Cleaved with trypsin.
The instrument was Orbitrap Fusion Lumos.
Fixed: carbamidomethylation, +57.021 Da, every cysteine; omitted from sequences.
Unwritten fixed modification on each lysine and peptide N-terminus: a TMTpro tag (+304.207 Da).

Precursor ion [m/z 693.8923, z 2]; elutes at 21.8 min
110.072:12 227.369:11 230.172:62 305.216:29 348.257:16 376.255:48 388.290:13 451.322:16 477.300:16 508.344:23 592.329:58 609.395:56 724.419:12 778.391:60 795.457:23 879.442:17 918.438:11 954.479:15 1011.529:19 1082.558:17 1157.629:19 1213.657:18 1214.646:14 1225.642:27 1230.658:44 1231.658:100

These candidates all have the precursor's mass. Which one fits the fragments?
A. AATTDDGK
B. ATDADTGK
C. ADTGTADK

It is B, ATDADTGK. The counts of b and y ions that match are 5 for A, 11 for B and 5 for C.

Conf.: 0.99
Fragment assignments: 451.322 y1 +K; 508.344 y2 +G; 609.395 y3 +T; 724.419 y4 +D; 795.457 y5 +A; 1011.529 y7 +TD; 376.255 b1 +A; 477.300 b2 +T; 592.329 b3 +D; 778.391 b5 +AD; 879.442 b6 +T; 348.257 a1; 305.216 tag ion